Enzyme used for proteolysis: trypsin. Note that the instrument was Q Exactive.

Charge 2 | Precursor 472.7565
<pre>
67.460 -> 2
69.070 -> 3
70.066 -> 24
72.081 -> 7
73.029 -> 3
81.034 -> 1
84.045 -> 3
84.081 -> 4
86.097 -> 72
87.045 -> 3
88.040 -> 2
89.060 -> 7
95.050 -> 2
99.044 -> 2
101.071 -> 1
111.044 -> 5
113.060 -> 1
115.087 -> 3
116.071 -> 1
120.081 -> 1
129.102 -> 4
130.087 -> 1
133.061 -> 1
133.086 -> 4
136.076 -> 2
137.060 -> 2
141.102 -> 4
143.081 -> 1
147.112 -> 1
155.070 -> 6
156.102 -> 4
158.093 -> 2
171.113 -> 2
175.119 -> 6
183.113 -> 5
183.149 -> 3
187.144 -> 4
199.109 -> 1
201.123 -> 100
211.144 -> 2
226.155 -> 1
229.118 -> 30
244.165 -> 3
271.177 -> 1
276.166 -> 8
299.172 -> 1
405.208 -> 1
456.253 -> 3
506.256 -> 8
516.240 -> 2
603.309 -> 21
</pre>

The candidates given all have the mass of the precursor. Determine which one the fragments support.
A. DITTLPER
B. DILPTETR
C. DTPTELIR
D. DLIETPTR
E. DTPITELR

B, i.e. DILPTETR.

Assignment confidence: confident
Fragment matches: 201.123 is a2 | 86.097 is imm. L/I | 229.118 is b2 | 70.066 is imm. P | 603.309 is y5 | 276.166 is y2 | 506.256 is y4 | 175.119 is y1 | 183.149 is internal-LP-CO | 84.045 is imm. E-H2O | 158.093 is y1-NH3 | 171.113 is internal-PT-CO | 211.144 is internal-LP | 88.040 is a1 | 199.109 is internal-PT | 405.208 is y3